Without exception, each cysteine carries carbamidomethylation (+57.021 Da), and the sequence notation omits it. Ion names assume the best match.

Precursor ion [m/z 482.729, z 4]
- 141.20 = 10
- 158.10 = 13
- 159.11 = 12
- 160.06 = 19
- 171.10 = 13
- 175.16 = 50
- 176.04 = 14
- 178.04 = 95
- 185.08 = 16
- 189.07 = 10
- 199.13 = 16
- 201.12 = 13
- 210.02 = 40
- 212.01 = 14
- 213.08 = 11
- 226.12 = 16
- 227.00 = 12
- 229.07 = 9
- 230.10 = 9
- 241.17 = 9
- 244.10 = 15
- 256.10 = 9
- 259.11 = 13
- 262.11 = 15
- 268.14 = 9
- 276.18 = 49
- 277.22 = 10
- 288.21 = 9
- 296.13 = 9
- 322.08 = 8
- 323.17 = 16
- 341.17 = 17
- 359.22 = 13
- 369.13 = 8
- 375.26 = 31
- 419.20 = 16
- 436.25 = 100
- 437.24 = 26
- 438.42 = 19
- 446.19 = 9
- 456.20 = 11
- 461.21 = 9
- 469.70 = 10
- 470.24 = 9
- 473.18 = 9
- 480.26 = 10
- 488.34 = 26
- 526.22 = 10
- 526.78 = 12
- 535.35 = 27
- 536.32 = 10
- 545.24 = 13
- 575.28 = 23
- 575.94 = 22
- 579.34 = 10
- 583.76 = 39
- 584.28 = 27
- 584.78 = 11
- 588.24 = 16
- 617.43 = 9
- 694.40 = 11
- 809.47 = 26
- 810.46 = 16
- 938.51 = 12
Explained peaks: 158.10: y1-NH3 | 175.16: y1 | 276.18: y2 | 341.17: b3-NH3 | 419.20: y3-NH3 | 436.25: y3 | 437.24: y3 13C | 456.20: b4-NH3 | 469.70: b8++ | 473.18: b4 | 526.22: b9++ | 535.35: y4 | 536.32: y4 13C | 583.76: b10++ | 588.24: b5 | 938.51: b8
Best hit: DNKDDVNHLDLNVCTR
Chance of being right: 99%
Calculated monoisotopic mass: 1926.8854 Da

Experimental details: Digestion protease: trypsin. Peptide fragmentation: HCD. Fragments were measured at unit resolution, so match them within 0.5 m/z.